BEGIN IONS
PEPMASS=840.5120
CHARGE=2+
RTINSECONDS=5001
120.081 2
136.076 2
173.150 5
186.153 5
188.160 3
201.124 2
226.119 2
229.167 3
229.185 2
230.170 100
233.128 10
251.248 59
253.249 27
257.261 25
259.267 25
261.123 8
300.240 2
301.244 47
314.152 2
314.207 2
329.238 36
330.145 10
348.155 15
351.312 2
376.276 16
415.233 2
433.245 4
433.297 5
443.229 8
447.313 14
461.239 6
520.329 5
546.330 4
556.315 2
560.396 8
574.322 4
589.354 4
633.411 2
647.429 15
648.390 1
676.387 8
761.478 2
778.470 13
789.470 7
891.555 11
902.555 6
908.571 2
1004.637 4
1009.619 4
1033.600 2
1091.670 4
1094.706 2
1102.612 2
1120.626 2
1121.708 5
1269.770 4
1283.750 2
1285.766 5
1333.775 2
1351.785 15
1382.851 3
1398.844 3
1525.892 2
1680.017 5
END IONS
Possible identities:
  (tmt)-VPYSILMSLAK(tmt) - confident
Modified residues: a TMT 6/10/11-plex tag on the N-terminus and a TMT 6/10/11-plex tag on K11 | Theoretical neutral mass: 1679.0097 Da | Precursor error: -0.2 ppm | Bonds covered: 9 of 10 | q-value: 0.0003 | Protein: Water stress and hypersensitive response domain-containing protein (KIW84_045346, A0A9D5AWM0) | Order not shown by the fragments: P2-Y3
What each peak is: 136.076 = Y immonium; 230.170 = tag ion; 301.244 = a1; 314.207 = int(SIL); 329.238 = b1; 330.145 = int(PYS-H2O); 348.155 = int(PYS); 376.276 = y1; 447.313 = y2; 461.239 = int(PYSI); 560.396 = y3; 574.322 = int(PYSIL); 589.354 = b3; 647.429 = y4; 648.390 = a4; 676.387 = b4; 761.478 = a5; 778.470 = y5; 789.470 = b5; 891.555 = y6; 902.555 = b6; 1004.637 = y7; 1033.600 = b7; 1091.670 = y8; 1102.612 = b8-H2O; 1120.626 = b8; 1333.775 = y10-H2O; 1351.785 = y10; 1680.017 = precursor

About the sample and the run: Sample: Lathyrus oleraceus subsp. oleraceus. Sample details: material: seed protein isolate. The proteins underwent trypsin digestion. Spectra were acquired on Q Exactive.